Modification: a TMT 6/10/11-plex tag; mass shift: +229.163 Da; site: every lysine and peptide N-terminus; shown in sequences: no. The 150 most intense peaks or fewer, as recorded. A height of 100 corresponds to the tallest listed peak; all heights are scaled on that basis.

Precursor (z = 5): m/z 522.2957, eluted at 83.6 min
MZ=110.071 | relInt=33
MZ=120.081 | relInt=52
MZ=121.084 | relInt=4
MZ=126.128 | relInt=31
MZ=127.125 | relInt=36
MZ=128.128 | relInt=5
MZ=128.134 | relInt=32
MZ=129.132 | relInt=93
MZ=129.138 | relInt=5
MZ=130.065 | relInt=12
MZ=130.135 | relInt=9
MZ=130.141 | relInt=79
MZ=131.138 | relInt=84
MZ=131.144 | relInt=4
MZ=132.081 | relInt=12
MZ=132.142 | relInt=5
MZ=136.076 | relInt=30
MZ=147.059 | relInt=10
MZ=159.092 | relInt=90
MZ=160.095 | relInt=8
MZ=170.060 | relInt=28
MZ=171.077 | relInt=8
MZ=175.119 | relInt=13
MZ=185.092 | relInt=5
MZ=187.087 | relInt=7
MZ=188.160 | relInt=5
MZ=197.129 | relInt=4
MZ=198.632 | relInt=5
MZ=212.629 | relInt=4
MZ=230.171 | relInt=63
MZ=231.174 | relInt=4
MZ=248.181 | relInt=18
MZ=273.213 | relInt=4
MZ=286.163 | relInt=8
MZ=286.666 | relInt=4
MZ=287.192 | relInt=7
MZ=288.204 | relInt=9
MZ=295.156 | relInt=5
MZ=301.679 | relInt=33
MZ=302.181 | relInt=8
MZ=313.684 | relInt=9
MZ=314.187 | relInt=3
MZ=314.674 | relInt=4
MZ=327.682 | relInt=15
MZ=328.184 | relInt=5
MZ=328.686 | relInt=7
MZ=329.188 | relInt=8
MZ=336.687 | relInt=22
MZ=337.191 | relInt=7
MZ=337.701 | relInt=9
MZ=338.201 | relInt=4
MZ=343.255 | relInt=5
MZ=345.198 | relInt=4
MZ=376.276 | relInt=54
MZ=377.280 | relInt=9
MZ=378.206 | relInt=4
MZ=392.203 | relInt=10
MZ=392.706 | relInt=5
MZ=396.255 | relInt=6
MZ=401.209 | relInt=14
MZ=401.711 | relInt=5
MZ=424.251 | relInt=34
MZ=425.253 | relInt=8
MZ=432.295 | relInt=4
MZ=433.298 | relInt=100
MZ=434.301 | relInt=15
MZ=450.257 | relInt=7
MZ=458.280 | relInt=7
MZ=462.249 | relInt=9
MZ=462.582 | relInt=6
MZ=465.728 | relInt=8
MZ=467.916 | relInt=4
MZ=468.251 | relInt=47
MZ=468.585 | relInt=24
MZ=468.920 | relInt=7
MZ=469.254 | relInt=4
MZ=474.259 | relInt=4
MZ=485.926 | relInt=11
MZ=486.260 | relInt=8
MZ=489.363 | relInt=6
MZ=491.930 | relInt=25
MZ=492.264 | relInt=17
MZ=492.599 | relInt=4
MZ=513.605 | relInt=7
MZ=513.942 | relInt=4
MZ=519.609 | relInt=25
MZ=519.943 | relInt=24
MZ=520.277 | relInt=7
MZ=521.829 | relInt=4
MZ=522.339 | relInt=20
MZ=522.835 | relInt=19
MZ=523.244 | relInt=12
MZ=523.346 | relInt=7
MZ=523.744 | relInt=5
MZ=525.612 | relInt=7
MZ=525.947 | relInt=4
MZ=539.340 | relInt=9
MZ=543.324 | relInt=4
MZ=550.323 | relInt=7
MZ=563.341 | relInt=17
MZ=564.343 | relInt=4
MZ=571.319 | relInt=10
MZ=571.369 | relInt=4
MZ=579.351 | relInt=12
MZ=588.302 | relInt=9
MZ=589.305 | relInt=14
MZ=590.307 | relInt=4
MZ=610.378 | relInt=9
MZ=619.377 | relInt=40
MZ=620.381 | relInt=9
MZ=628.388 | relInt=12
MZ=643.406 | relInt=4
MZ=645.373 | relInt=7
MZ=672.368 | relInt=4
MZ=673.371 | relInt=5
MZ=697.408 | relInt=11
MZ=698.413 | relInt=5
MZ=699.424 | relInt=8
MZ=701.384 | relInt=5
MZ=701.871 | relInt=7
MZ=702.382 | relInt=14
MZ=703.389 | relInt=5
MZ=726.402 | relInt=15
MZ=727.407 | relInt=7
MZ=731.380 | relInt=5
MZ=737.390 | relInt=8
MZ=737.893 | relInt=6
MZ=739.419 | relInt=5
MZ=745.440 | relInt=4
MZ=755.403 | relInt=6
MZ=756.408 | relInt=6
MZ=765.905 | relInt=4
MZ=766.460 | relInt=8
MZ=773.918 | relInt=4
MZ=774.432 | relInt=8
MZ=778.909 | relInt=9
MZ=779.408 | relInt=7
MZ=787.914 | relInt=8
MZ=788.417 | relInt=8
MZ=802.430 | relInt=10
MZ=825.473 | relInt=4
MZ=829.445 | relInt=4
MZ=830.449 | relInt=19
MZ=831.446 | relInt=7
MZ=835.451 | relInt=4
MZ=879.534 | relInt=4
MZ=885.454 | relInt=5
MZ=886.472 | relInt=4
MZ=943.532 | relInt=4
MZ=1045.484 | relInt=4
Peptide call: GHFTEEDKATITSLWGK, almost certain
Elemental formula: C110[13C]12H190N25[15N]3O34
Matched intensity: 65%
Bond coverage: 13 of 16
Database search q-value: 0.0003
Precursor neutral mass: 2606.442 Da
Residues whose order the peaks leave open: I11-L14
Fragment matches: imm(H) at 110.07 | imm(F) at 120.08 | imm(F) isotope at 121.08 | tag reporter at 126.13 | tag reporter at 127.13 | tag reporter at 128.13 | tag reporter at 128.13 | tag reporter at 129.13 | tag reporter at 129.14 | tag reporter at 130.14 | tag reporter at 130.14 | tag reporter at 131.14 | tag reporter at 131.14 | tag reporter isotope at 132.14 | imm(W) at 159.09 | imm(W) isotope at 160.10 | b2 2+ at 212.63 | intact tag at 230.17 | intact tag isotope at 231.17 | b3 2+ at 286.16 | b3 2+ isotope at 286.67 | b1 at 287.19 | y3-NH3 2+ at 301.68 | y3-NH3 2+ isotope at 302.18 | b4-H2O 2+ at 327.68 | b4-H2O 2+ isotope at 328.18 | b4 2+ at 336.69 | b4 2+ isotope at 337.19 | y1 at 376.28 | y1 isotope at 377.28 | b5-H2O 2+ at 392.20 | b5-H2O 2+ isotope at 392.71 | a2 at 396.26 | b5 2+ at 401.21 | b5 2+ isotope at 401.71 | b2 at 424.25 | b2 isotope at 425.25 | y2 at 433.30 | y2 isotope at 434.30 | b6 2+ at 465.73 | b8 3+ at 468.25 | b8 3+ isotope at 468.59 | b8 3+ 2nd isotope at 468.92 | b8 3+ 3rd isotope at 469.25 | b9 3+ at 491.93 | b9 3+ isotope at 492.26 | b9 3+ 2nd isotope at 492.60 | b10 3+ at 525.61 | b10 3+ isotope at 525.95 | a3 at 543.32 | b3 at 571.32 | y3 at 619.38 | y3 isotope at 620.38 | int DKAT at 645.37 | b4 at 672.37 | int EDKA at 673.37 | b8 2+ at 701.87 | int EEDK at 731.38 | b9 2+ at 737.39 | b9 2+ isotope at 737.89 | b10-H2O 2+ at 778.91 | b10-H2O 2+ isotope at 779.41 | b10 2+ at 787.91 | b10 2+ isotope at 788.42 | b11-H2O 2+ at 835.45 | b12-NH3 2+ at 886.47 | b7 at 1045.48

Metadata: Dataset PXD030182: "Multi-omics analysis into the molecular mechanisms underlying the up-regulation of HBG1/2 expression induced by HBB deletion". Derived from Homo sapiens. Digested with trypsin. Instrument and fragmentation method: LTQ Orbitrap, HCD.